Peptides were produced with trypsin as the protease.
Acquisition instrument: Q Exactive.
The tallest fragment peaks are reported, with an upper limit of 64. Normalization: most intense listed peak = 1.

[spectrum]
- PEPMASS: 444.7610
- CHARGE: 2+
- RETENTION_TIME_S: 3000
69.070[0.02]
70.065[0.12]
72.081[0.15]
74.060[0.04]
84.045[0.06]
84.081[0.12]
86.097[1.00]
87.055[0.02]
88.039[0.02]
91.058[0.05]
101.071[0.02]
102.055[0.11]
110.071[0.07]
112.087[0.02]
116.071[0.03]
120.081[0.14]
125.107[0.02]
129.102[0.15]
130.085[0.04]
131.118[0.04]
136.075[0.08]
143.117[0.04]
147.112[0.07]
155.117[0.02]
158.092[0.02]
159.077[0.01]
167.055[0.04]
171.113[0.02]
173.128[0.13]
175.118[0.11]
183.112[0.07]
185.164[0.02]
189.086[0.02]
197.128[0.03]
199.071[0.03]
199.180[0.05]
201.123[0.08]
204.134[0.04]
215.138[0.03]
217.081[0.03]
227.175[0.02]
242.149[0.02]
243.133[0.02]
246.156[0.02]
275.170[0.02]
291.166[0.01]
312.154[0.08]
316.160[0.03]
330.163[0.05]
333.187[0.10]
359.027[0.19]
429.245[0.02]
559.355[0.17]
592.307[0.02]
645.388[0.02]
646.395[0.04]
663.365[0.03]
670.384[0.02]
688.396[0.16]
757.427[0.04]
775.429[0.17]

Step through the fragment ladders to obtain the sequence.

A precursor at m/z 444.7610 with charge 2+ means a neutral mass of 887.507 Da.

y ladder from the C-terminus, baseline water + proton = 19.018:
y1 175.118: +156.100 = R
y2 246.156: +71.038 = A
y3 333.187: +87.031 = S
y5 559.355: +226.168 = a gap consistent with L/I + L/I
y6 688.396: +129.041 = E
y7 775.429: +87.033 = S
Gap between the last y ion and the whole peptide (MH+): 113.09 = L/I

Reading the b ions from the N-terminus, with a proton (1.007) as the start:
b2 201.123: +200.116 = possibly L/I + S, or T + V
b3 330.163: +129.040 = E

What the steps support is LSE{226.168}SAR; they leave the rest open. I and L are not distinguished.

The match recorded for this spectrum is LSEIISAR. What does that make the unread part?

- II: calculated 226.168, observed 226.168
Calculated mass 887.508 Da; observed 887.507 Da.

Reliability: 99%
Annotated peaks: imm. E-H2O (84.05); imm. L/I (86.10); imm. E (102.06); imm. R-NH3 (112.09); y1-NH3 (158.09); int(SA) (159.08); a2 (173.13); y1 (175.12); b2-H2O (183.11); int(SE-CO) (189.09); int(SE-H2O) (199.07); int(II-CO) (199.18); b2 (201.12); int(EI-CO) (215.14); int(SE) (217.08); int(II) (227.18); int(EI) (243.13); y2 (246.16); b3-H2O (312.15); y3-NH3 (316.16); b3 (330.16); y3 (333.19); y4-NH3 (429.25); y5 (559.36); y6-H2O (670.38); y6 (688.40); y7 (775.43)